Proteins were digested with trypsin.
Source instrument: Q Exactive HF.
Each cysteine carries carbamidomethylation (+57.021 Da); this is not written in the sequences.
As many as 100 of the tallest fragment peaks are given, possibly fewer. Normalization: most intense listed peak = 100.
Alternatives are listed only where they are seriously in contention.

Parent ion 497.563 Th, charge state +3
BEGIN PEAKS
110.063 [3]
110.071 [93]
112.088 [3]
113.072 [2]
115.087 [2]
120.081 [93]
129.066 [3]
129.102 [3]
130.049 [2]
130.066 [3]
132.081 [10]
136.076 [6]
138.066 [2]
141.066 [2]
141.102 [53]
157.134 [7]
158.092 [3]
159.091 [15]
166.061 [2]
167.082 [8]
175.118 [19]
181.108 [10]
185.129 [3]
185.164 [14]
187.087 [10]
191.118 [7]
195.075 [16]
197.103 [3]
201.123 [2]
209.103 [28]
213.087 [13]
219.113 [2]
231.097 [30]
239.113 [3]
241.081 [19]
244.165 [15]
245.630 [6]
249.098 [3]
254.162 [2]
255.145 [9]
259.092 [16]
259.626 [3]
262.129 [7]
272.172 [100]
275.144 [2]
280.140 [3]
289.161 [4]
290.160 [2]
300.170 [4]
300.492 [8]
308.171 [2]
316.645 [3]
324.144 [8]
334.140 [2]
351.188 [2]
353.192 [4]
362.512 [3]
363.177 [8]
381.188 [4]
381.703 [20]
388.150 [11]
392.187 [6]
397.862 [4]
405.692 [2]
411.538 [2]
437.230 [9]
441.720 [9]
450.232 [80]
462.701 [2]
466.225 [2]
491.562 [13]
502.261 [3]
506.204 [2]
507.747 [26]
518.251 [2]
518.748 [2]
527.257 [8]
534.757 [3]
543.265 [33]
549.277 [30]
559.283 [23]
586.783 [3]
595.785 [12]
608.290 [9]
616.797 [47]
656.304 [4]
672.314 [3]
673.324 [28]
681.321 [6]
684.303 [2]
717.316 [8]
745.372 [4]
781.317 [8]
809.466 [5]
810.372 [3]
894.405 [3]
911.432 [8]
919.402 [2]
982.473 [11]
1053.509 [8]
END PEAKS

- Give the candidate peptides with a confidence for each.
  EEFADHGRPYGGR
ID confidence: secure

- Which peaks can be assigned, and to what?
  imm. H = 110.071, imm. F = 120.081, y8(2+) = 450.232, y11(2+) = 616.797, y10(2+) = 543.265, y5 = 549.277, a2 = 231.097, y9(2+) = 507.747, y7(2+) = 381.703, b2-18 = 241.081, y1 = 175.118, b2 = 259.092, prec-18(3+) = 491.562, b3-18 = 388.150, y11-17(2+) = 608.290, y8-17(2+) = 441.720, internal FA-28 = 191.118, y12(2+) = 681.321, imm. Y = 136.076, y6(2+) = 353.192, y7-17 = 745.372, y3 = 289.161, imm. R-17 = 112.088, y1-17 = 158.092, y12-18(2+) = 672.314, y10(3+) = 362.512, b8-18(2+) = 462.701, internal HGR = 351.188, internal FAD = 334.140, internal FA = 219.113, y5(2+) = 275.144, internal RP = 254.162
Probable co-eluting peptide: LWHAATHNGTEPR/3 at m/z 497.25, with y2 = 272.172, b2 = 300.170, b3 = 437.230, y4 = 502.261, y5 = 559.283, y6 = 673.324, y8 = 911.432, y9 = 982.473, y10 = 1053.509